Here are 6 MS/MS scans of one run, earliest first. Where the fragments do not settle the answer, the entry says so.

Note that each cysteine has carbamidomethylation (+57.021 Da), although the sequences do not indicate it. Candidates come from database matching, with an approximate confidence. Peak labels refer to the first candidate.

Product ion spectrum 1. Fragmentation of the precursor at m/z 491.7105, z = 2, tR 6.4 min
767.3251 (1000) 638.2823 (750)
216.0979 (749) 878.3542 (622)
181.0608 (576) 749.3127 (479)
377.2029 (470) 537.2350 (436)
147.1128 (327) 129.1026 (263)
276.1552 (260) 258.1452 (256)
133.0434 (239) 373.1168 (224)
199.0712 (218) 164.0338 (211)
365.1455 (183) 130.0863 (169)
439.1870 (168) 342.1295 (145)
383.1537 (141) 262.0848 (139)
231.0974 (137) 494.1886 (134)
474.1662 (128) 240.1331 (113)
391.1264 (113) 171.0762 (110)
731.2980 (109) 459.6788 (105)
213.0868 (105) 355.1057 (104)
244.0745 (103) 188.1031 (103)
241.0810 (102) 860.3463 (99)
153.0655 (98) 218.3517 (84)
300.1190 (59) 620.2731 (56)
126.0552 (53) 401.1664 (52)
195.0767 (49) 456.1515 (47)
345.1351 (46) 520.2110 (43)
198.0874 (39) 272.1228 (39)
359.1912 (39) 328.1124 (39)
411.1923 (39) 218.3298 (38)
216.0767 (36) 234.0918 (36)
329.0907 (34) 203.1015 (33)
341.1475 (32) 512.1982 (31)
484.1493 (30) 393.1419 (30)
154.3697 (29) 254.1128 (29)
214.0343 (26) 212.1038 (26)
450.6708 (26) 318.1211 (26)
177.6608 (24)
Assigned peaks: y(6) at 767.3251, y(5) at 638.2823, b(2) at 216.0979, y(7)-17 at 878.3542, y(6)-18 at 749.3127, y(3) at 377.2029, y(4) at 537.2350, y(1) at 147.1128, y(1)-18 at 129.1026, y(2) at 276.1552, y(2)-18 at 258.1452, imm(C(cam)) at 133.0434, internal ETC-18 at 373.1168, b(2)-17 at 199.0712, y(1)-17 at 130.0863, y(7)-18^2 at 439.1870, internal TC at 262.0848, internal ET at 231.0974, internal ETC at 391.1264, internal ET-18 at 213.0868, internal TC-18 at 244.0745, a(2) at 188.1031, y(5)-18 at 620.2731, y(4)-17 at 520.2110, b(2)-18 at 198.0874, y(3)-18 at 359.1912, b(3)-17 at 328.1124, internal TC-28 at 234.0918, internal ET-28 at 203.1015
Call: SQETCTEK
Estimated confidence: 0.99
Runners-up: none in contention
Calculated monoisotopic mass: 981.4073 Da
Mass error: -0.9 ppm
From protein: Mucin-2 (Fcgbpl1, E9PVG8)
Measured neutral mass: 981.406 Da

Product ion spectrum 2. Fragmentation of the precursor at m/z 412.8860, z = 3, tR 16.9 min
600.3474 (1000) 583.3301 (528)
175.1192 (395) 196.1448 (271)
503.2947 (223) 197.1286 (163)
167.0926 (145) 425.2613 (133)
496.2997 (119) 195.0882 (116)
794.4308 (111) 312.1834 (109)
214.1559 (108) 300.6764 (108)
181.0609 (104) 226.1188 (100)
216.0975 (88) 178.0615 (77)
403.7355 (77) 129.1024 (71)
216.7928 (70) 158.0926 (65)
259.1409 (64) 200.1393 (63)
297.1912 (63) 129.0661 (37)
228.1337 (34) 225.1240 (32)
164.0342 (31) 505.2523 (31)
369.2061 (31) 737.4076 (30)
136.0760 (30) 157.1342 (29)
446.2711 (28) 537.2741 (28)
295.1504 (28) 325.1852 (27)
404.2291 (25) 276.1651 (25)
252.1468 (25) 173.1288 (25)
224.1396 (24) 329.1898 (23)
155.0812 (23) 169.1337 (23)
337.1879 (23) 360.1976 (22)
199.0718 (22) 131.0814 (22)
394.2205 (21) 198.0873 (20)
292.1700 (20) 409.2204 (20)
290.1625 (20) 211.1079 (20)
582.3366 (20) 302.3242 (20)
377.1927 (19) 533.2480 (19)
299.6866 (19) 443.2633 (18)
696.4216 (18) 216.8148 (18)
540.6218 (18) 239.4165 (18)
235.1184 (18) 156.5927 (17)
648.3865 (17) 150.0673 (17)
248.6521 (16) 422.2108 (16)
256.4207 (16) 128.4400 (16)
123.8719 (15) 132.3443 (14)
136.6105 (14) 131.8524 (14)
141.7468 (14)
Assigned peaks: y(6) at 600.3474, y(1) at 175.1192, y(5) at 503.2947, internal GH-28 at 167.0926, internal GH at 195.0882, y(8) at 794.4308, y(6)^2 at 300.6764, internal PGA at 226.1188, b(2) at 216.0975, y(1)-17 at 158.0926, y(2)-17 at 259.1409, internal NL-28 at 200.1393, internal GA at 129.0661, internal NL at 228.1337, y(7)^2 at 369.2061, y(7) at 737.4076, y(4) at 446.2711, internal PGAV at 325.1852, y(2) at 276.1651, y(5)^2 at 252.1468, internal PG at 155.0812, y(7)-18^2 at 360.1976, b(2)-17 at 199.0718, b(2)-18 at 198.0873, y(6)-18 at 582.3366, internal HP at 235.1184
Call: SQNLGHPGAVTR
Estimated confidence: 0.99
Runners-up: none in contention
Calculated monoisotopic mass: 1235.6371 Da
Mass error: -0.7 ppm
From protein: Histo-blood group ABO system transferase (Abo, P38649)
Measured neutral mass: 1235.636 Da

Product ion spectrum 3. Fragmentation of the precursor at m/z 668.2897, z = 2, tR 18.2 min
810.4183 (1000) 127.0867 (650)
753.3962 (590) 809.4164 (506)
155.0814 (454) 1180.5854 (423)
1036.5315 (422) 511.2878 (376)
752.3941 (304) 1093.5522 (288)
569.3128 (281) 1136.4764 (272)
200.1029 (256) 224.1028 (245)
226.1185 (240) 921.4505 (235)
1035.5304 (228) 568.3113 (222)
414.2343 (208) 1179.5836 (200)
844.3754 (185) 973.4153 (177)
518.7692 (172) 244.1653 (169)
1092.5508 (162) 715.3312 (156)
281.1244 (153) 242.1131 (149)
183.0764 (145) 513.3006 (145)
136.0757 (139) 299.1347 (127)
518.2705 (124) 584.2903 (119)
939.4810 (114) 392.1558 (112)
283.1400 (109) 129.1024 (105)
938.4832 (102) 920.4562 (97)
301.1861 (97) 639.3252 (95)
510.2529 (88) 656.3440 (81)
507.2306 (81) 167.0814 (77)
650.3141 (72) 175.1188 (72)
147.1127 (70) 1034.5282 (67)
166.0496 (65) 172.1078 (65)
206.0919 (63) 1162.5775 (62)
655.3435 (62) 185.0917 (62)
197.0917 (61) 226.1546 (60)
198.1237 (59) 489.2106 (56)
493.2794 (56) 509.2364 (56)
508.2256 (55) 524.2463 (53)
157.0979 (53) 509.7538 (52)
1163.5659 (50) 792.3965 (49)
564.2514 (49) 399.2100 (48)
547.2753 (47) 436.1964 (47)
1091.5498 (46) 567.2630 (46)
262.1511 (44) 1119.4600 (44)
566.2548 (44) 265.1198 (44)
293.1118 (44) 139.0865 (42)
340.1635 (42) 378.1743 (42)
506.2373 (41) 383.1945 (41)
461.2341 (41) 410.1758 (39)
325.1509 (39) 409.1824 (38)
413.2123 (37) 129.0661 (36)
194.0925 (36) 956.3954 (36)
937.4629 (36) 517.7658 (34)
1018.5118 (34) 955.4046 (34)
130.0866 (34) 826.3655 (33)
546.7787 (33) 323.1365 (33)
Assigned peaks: y(9) at 1136.4764, b(2) at 200.1029, y(7) at 844.3754, y(8) at 973.4153, y(6) at 715.3312, b(2)-17 at 183.0764, imm(Y) at 136.0757, y(5) at 584.2903, y(1) at 175.1188, a(2) at 172.1078, y(3) at 399.2100, y(5)-17 at 567.2630, y(2) at 262.1511, y(9)-17 at 1119.4600, y(8)-17 at 956.3954, y(8)-18 at 955.4046, y(7)-18 at 826.3655
Call: AQYEEMANHSR
Estimated confidence: 0.90
Runners-up: none in contention
Calculated monoisotopic mass: 1334.5673 Da
Mass error: -1.9 ppm
From protein: Keratin, type II cytoskeletal 7 (Krt7, Q9DCV7)
Measured neutral mass: 1334.565 Da

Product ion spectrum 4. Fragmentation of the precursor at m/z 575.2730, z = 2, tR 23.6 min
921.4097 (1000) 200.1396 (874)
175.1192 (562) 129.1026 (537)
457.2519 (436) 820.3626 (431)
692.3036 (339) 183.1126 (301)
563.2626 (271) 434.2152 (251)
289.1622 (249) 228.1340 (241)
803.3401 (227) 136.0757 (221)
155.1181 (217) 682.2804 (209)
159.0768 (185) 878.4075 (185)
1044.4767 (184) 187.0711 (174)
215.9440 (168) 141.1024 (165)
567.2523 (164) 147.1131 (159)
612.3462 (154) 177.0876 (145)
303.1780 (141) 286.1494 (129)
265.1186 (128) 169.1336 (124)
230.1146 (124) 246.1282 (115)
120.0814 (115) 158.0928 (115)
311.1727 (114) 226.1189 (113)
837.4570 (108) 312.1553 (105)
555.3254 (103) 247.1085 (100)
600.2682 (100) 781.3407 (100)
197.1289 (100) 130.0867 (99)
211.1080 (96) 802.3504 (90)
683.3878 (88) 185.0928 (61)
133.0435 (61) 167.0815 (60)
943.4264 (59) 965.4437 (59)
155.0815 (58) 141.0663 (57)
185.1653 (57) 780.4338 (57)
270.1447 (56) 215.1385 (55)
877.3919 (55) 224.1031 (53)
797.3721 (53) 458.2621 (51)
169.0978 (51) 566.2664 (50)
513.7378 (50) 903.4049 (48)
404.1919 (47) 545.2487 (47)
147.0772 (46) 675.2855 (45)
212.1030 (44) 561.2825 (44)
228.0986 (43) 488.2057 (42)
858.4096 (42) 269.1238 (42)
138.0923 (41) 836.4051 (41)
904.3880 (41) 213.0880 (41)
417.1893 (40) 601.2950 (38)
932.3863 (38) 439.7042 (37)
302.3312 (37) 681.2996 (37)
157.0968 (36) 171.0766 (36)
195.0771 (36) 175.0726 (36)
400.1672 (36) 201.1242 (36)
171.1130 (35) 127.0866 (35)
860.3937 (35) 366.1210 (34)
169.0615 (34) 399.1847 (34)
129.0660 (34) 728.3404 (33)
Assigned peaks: no ion series assigned
Call: unknown
Measured neutral mass: 1148.531 Da

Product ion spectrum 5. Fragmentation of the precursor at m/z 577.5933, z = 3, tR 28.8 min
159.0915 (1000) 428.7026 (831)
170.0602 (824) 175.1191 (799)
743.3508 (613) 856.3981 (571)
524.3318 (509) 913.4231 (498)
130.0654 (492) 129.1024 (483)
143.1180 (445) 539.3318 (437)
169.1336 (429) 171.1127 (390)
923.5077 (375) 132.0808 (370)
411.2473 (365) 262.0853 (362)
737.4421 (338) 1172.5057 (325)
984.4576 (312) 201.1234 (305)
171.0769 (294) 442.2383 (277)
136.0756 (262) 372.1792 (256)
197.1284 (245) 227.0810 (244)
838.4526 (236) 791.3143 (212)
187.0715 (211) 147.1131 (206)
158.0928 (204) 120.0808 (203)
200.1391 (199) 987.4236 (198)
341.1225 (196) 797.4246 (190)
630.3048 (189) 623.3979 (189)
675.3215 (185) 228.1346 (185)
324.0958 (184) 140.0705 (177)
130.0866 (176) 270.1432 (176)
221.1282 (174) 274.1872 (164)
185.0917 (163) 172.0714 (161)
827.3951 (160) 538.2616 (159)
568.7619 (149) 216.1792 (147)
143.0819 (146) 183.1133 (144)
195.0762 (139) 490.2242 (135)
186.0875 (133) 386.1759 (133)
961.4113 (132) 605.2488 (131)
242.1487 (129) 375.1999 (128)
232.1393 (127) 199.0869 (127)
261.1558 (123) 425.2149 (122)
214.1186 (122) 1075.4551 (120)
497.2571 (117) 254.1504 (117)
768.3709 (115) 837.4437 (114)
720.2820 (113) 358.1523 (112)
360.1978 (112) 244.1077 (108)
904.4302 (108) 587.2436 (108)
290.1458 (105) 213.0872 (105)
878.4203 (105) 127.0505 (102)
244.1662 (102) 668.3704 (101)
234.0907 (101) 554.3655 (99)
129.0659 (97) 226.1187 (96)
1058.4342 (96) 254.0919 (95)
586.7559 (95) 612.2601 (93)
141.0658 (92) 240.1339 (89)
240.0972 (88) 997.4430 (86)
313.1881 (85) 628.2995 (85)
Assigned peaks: imm(W) at 159.0915, y(1)-18 at 129.1024, imm(Y) at 136.0756, y(1) at 147.1131, b(3)-17 at 341.1225, y(5) at 675.3215, y(1)-17 at 130.0866, y(4) at 538.2616, y(8) at 961.4113, y(3) at 375.1999, y(2) at 261.1558, y(9) at 1075.4551, b(3) at 358.1523, b(2) at 244.1077, y(9)-17 at 1058.4342
Call: WGNINANGNDHYNNK
Estimated confidence: 0.90
Runners-up: none in contention
Calculated monoisotopic mass: 1729.7557 Da
Mass error: +1.4 ppm
From protein: Prostatic spermine-binding protein (Sbp, P15501)
Measured neutral mass: 1729.758 Da

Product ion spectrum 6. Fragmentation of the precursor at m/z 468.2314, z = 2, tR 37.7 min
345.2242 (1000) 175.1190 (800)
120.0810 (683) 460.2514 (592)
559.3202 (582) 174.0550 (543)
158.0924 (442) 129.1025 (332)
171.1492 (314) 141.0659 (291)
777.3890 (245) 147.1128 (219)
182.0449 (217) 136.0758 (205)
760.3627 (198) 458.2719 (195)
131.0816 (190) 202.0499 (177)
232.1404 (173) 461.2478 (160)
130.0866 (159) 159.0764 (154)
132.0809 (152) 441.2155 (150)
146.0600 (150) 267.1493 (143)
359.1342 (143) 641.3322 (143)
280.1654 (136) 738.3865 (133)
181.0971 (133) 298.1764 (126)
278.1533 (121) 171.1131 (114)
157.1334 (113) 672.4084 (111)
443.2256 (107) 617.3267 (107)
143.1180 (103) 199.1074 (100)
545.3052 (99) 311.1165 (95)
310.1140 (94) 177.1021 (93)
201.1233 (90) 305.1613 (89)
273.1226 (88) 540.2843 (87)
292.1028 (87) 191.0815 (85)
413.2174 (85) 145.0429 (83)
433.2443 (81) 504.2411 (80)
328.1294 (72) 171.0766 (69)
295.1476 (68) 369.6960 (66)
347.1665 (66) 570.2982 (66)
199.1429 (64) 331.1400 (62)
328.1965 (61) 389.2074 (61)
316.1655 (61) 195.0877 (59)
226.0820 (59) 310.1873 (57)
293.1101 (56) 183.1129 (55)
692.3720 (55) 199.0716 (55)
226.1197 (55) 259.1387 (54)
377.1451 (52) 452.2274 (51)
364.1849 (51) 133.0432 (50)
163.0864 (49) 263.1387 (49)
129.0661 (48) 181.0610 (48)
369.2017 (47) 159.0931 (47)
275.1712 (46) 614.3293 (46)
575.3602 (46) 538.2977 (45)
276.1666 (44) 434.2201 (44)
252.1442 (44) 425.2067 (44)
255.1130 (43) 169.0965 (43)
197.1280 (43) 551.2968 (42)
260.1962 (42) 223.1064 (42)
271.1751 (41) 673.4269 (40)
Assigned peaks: y(1)-18 at 129.1025, y(1) at 147.1128, y(1)-17 at 130.0866, y(2)-17 at 201.1233, y(4) at 433.2443, b(2)-18 at 226.0820, y(6) at 692.3720
Call: QDKMTNAK
Estimated confidence: 0.85
Runners-up: none in contention
Calculated monoisotopic mass: 934.4542 Da
Mass error: -6.4 ppm
Measured neutral mass: 934.448 Da

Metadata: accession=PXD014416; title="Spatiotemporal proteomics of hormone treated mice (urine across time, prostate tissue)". In terms of species, the sample is from Mus musculus. Recorded for this sample: material: prostate; treatment: untreated; time: 8 weeks. Protein digestion was performed with trypsin. MS instrument: Q Exactive | fragmentation: HCD.